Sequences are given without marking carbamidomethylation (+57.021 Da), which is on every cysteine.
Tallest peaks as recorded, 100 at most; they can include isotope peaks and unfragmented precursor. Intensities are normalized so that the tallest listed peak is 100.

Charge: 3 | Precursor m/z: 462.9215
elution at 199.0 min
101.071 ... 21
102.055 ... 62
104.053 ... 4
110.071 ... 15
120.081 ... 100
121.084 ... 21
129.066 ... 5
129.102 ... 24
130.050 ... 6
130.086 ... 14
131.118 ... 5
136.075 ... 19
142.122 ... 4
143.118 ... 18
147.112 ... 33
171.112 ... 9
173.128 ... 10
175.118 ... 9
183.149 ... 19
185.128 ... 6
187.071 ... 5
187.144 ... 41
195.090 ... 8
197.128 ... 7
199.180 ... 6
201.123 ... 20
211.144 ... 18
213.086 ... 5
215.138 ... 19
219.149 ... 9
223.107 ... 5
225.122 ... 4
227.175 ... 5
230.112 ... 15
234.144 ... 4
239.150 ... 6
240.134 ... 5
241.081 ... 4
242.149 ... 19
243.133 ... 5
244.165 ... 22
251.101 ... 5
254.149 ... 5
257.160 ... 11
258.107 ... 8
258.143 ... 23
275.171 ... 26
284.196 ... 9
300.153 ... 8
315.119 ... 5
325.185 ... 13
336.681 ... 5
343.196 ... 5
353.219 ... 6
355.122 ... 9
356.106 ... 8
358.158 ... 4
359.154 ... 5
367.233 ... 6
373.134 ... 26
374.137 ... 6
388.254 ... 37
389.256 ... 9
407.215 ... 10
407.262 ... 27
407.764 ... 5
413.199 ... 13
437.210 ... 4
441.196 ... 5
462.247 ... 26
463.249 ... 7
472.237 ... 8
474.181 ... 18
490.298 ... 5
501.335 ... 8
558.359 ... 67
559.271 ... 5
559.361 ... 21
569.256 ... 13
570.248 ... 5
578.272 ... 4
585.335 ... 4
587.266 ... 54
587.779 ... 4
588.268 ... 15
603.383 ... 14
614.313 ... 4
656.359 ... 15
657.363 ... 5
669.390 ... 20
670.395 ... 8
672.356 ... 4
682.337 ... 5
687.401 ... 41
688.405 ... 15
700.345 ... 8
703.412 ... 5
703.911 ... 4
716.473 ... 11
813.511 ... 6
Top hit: ITQEDIEGILQK
Certainty: high
PTMs: none | Molecular formula: C60H103N15O22 | Error: +1.8 ppm | Observed mass: 1385.743 Da | Residues whose order the peaks leave open: I1-T2
What each peak is:
imm(Q) 101.071
imm(E) 102.055
y1-H2O+ 129.102
y1-NH3+ 130.086
y1+ 147.112
a2+ 187.144
b2-H2O+ 197.128
b2+ 215.138
y2-H2O+ 257.160
y2-NH3+ 258.143
y2+ 275.171
internal GIL 284.196
internal IEG 300.153
b3-H2O+ 325.185
b3+ 343.196
internal QED-H2O 355.122
internal EDI 358.158
internal TQE 359.154
internal QED 373.134
internal QED isotope 374.137
y3+ 388.254
y3+ isotope 389.256
b4+ 472.237
internal TQED 474.181
y4+ 501.335
y5+ 558.359
a5+ 559.271
y5+ isotope 559.361
b5-H2O+ 569.256
b5+ 587.266
b5+ isotope 588.268
y6-H2O+ 669.390
y6-H2O+ isotope 670.395
a6+ 672.356
b6-H2O+ 682.337
y6+ 687.401
y6+ isotope 688.405
b6+ 700.345

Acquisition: Taxon: Homo sapiens. The sample: material: primary fallopian tube epithelial cells. The proteins underwent trypsin digestion. Precursors were fragmented using HCD.